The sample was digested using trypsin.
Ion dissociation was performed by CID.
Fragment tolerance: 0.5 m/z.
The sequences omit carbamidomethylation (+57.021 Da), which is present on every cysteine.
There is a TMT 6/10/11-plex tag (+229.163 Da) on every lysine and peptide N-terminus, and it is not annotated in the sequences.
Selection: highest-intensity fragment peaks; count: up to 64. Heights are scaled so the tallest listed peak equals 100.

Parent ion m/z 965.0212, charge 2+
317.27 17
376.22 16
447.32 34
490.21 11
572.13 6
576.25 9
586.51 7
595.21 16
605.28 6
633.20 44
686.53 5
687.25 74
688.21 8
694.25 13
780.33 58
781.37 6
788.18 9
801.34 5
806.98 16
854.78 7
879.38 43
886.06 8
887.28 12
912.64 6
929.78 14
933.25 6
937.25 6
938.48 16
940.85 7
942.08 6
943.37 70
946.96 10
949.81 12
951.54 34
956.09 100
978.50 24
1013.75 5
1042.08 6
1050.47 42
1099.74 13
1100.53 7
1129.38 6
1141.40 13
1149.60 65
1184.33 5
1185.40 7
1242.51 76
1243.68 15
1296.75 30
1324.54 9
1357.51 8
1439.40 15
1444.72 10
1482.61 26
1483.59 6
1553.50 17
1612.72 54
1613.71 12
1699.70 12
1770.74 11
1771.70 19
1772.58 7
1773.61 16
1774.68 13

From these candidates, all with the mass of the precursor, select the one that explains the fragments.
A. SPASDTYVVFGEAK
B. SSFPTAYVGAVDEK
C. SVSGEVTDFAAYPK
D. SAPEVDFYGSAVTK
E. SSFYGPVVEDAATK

SPASDTYVVFGEAK, labeled A. A count of matched b and y ions gives 24 for A, 6 for B, 7 for C, 7 for D and 5 for E.

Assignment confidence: 0.99
Peak identities: 376.22 is y1 +K | 447.32 is y2 +A | 576.25 is y3 +E | 633.20 is y4 +G | 780.33 is y5 +F | 879.38 is y6 +V | 978.50 is y7 +V | 490.21 is y7^2 | 1141.40 is y8 +Y | 1242.51 is y9 +T | 1357.51 is y10 +D | 1444.72 is y11 +S | 1612.72 is y13 +PA | 806.98 is y13^2 | 317.27 is b1 +S | 572.13 is b4 +PAS | 687.25 is b5 +D | 788.18 is b6 +T | 951.54 is b7 +Y | 1050.47 is b8 +V | 1149.60 is b9 +V | 1296.75 is b10 +F | 1482.61 is b12 +GE | 1553.50 is b13 +A | 933.25 is b7-H2O | 956.09 is prec-H2O^2 | 688.21 is b5 isotope | 781.37 is y5 isotope | 1243.68 is y9 isotope | 1483.59 is b12 isotope | 1613.71 is y13 isotope